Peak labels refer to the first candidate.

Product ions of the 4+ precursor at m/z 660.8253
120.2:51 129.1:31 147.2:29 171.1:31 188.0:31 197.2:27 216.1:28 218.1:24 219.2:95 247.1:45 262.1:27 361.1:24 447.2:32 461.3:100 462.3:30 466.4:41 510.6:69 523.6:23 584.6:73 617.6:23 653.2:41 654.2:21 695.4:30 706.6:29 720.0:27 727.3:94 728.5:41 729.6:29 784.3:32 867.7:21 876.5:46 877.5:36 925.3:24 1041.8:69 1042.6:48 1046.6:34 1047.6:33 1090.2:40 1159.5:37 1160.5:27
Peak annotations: 147.2 is y(1); 218.1 is y(2); 1046.6 is y(9); 523.6 is y(9)(2+); 1159.5 is y(10); 1041.8 is y(18)(2+); 1090.2 is y(19)(2+); 727.3 is y(19)(3+); 247.1 is b(2); 361.1 is b(3); 129.1 is y(1)-H2O; 219.2 is a(2); 120.2 is F immonium; 1160.5 is y(10) isotope
Top candidate: VFNTPPDDLDMHVIYDVSHNIAK
Probability: 0.90
Share of listed intensity explained: 39%
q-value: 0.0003
Species: Xenopus laevis
Observed mass: 2639.272 Da
Stretches of unproven order: V1-F2, P6-V13, Y15-I21

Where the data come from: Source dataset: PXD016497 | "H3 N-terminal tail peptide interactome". The sample was prepared from Xenopus laevis. Conditions of this sample: material: egg extract; extract: biotinylated H3.3 N-terminal tail peptide pull-down, streptavidin beads. Proteins were digested with trypsin. Instrument and fragmentation method: Orbitrap Fusion, HCD. Fragment tolerance: 0.5 m/z.